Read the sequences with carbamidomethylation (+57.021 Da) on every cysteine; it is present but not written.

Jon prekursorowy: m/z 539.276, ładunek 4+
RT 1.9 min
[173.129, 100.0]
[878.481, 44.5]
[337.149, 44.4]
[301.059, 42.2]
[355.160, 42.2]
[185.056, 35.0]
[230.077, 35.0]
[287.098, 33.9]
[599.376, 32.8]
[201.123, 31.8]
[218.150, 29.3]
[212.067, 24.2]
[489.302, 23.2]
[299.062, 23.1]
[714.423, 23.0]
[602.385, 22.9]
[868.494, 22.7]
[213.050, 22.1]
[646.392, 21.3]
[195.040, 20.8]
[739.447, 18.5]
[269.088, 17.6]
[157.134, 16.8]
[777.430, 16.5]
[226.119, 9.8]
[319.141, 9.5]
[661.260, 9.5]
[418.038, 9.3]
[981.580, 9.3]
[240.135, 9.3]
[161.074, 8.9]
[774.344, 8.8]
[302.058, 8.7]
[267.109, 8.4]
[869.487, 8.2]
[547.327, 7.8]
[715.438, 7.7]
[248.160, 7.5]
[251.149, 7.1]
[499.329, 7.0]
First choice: DNGIGMDKNDLIEHLGTIAK [probable, 90%]
Mods: none
Chemical formula: C91H152N26O32S
Explained intensity: 33%
Cleavages seen: 8 of 19
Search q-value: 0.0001
Protein: Chaperone protein HtpG (htpG, P56116)
Position in protein: 79-98
Protein's organism: Helicobacter pylori
Precursor neutral mass: 2153.075 Da
Residues the ladder does not order: D1-N2, I4-L11, G16-I18, A19-K20
Interpreted peaks:
218.15,y2
489.30,y5
602.39,y6
739.45,y7
868.49,y8
981.58,y9
230.08,b2
287.10,b3
201.12,y2-NH3
212.07,b2-H2O
213.05,b2-NH3
269.09,b3-H2O

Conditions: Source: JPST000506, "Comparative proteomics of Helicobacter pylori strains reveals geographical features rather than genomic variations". Protease for the digest: trypsin.